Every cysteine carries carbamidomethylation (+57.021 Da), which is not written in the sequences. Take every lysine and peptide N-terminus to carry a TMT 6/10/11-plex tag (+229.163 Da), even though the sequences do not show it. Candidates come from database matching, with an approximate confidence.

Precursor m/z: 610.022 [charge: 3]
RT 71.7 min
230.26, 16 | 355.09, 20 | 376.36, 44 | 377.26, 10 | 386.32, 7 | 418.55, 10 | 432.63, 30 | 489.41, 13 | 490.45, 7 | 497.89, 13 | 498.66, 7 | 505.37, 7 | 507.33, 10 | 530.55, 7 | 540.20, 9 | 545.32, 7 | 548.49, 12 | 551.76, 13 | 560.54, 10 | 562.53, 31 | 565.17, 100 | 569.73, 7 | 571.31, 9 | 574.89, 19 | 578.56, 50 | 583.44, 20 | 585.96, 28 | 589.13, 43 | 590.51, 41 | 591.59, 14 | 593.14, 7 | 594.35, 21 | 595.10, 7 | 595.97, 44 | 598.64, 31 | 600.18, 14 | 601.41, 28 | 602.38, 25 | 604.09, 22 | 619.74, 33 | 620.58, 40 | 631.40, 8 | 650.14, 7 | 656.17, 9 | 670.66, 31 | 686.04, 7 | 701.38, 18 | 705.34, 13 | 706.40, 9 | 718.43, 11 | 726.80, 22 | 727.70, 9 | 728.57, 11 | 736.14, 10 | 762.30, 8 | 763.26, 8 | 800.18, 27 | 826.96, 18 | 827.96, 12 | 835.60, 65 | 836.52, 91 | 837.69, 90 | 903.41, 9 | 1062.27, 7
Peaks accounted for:
* 835.60 = a_3
* 376.36 = y_1
* 590.51 = y_3
* 619.74 = b_6^2
* 562.53 = b_5^2
* 670.66 = b_7^2
* 432.63 = b_3^2
* 726.80 = b_8^2 or y_8^2
* 604.09 = prec-H2O^3
* 591.59 = y_3 13C
* 489.41 = y_2
* 497.89 = b_4^2
* 705.34 = y_4
Match: FKEMEDTIK - 99%
PTMs: only the fixed ones
Share of listed intensity explained: 27%
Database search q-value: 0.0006
Neutral mass: 1827.044 Da

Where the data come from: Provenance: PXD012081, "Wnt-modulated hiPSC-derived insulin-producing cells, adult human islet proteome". Organism(s): Homo sapiens. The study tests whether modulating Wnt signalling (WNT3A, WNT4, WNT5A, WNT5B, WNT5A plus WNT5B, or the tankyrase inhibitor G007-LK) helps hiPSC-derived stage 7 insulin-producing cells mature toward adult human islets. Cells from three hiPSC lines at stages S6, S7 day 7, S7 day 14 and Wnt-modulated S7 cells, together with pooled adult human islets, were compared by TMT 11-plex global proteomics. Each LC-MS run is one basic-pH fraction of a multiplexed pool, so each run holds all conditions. Conditions of this sample: run type: fraction series; material: hiPSC-derived pancreatic endocrine cells and adult pancreatic islets (mixed in TMT pool); extract: basic pH reversed-phase peptide fraction. Proteolysis was carried out with trypsin. Spectra were recorded on Orbitrap Fusion using CID fragmentation. The fragment scans are low resolution (about ±0.5 m/z).